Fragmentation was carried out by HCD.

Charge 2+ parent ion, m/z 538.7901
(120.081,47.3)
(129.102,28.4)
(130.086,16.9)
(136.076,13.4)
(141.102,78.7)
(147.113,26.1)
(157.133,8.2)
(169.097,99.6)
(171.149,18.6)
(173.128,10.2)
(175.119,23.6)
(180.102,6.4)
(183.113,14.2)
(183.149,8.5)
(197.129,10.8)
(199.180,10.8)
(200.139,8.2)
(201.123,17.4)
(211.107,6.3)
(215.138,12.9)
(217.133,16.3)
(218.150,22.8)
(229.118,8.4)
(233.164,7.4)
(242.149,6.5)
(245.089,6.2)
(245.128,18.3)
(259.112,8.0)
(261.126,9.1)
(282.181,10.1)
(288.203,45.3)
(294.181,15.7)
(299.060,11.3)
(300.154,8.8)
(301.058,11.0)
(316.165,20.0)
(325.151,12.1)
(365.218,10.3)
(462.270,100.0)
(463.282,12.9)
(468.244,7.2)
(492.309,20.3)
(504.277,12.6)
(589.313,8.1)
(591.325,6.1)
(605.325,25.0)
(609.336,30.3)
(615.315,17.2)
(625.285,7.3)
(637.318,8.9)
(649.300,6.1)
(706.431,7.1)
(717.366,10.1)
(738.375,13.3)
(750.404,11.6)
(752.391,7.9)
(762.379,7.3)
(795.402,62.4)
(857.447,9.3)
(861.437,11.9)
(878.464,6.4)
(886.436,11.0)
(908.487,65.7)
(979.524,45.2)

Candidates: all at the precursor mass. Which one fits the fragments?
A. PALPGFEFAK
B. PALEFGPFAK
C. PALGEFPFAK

Answer: C
In terms of matched b and y ions, the counts are 8 for A, 10 for B and 13 for C.

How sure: high
Peak identities: Imm-F 120.081, y1-H2O 129.102, y1-NH3 130.086, a2 141.102, y1 147.113, b2 169.097, y2-H2O 200.139, y2-NH3 201.123, internal FP-CO 217.133, y2 218.150, internal ALG 242.149, internal FP 245.128, b3 282.181, internal LGE 300.154, internal PFA 316.165, y3 365.218, y4 462.270, b5 468.244, y5 609.336, b6 615.315, y6 738.375, y7 795.402, y8 908.487, y9 979.524